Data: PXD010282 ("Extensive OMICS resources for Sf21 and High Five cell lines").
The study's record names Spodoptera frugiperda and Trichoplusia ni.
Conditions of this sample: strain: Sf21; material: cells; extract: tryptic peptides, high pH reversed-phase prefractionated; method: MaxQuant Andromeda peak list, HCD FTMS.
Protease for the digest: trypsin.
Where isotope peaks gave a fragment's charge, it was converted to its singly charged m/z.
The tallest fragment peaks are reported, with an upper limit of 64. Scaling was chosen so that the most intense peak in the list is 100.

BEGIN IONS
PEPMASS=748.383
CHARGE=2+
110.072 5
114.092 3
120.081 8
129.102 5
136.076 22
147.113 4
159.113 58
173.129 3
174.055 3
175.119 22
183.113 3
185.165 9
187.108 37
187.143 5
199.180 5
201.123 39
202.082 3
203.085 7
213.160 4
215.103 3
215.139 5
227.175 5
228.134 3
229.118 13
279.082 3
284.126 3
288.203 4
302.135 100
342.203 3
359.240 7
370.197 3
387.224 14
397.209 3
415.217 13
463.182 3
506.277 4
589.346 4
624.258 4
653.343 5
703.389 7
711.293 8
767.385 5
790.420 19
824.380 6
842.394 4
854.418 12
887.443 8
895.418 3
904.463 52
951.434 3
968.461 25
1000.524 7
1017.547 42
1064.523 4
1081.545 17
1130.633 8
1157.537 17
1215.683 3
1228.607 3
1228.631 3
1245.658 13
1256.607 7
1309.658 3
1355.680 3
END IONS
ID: SVDILNSNFM(+15.99)ALR
Match confidence: confident
Mods: oxidation on M10; Formula: C64H106N18O21S; Theoretical neutral mass: 1494.7501 Da; Bonds covered: 11 of 12; From protein: Peroxisomal membrane protein PEX14 (LOC118269224, A0A2H1VVV1); Position in protein: 132-144; Order not shown by the fragments: S1-V2
Matched peaks:
175.12 y1+ +R
288.20 y2+ +L
359.24 y3+ +A
506.28 y4+ +M(+15.99)
653.34 y5+ +F
767.39 y6+ +N
854.42 y7+ +S
968.46 y8+ +N
1081.55 y9+ +L
1309.66 y11+ +DI
187.11 b2+ +SV
302.14 b3+ +D
415.22 b4+ +I
589.35 y5-CH4SO+
703.39 y6-CH4SO+
790.42 y7-CH4SO+
904.46 y8-CH4SO+
951.43 y8-NH3+
1017.55 y9-CH4SO+
1064.52 y9-NH3+
1130.63 y10-CH4SO+
1245.66 y11-CH4SO+
284.13 b3-H2O+
397.21 b4-H2O+
159.11 a2+
387.22 a4+
199.18 int(IL-CO)
201.12 int(DI-CO)
202.08 int(NS)
215.10 int(VD)
227.18 int(IL)
228.13 int(LN)
229.12 int(DI)
342.20 int(DIL)
120.08 imm. F